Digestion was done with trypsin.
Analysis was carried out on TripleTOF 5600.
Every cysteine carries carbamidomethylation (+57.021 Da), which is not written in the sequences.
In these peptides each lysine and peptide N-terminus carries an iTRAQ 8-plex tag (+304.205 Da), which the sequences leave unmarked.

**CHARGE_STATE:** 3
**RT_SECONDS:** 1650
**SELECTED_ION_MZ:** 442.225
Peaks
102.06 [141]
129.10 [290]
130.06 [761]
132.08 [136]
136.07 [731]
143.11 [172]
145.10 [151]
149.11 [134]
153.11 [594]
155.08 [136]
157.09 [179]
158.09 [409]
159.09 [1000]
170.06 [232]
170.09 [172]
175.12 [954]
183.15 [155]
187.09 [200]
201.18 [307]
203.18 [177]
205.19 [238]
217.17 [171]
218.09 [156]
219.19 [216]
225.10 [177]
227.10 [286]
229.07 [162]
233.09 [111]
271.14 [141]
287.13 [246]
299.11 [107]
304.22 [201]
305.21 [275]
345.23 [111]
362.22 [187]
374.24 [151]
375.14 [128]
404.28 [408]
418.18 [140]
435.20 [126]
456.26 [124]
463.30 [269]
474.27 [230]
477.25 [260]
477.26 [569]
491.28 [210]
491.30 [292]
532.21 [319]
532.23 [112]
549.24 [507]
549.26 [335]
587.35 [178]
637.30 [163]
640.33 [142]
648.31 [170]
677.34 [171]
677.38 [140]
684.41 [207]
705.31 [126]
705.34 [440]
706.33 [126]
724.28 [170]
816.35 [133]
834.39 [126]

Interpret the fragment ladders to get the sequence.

With m/z 442.225 and charge 3+, the precursor has a neutral mass of 1323.653 Da.

The y series is read from the C-terminus and starts from water plus a proton (19.018):
y1 175.12: +156.10 = R
y3 435.20: +260.08 = a gap that fits E + M (order open)
y4 549.24: +114.04 = N
y5 648.31: +99.07 = V
y6 705.34: +57.03 = G
y7 834.39: +129.05 = E
The whole peptide (MH+) lies 490.27 above the last y ion, matching W with the terminal +304.21

Result: WEGVN{260.08}R, incomplete where a mass is shown.

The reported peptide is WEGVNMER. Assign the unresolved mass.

- ME: calculated 260.083, observed 260.08
Calculated mass 1323.655 Da; observed 1323.653 Da.

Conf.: near certain, 99%
Explained peaks:
- 159.09: imm W
- 175.12: y1
- 549.24: y4
- 705.34: y6
- 158.09: y1-17
- 532.21: y4-17
- 491.30: b1
- 463.30: a1
- 287.13: y2-17
- 648.31: y5
- 102.06: imm E
- 271.14: internal GVN
- 418.18: y3-17
- 816.35: y7-18
- 435.20: y3
- 834.39: y7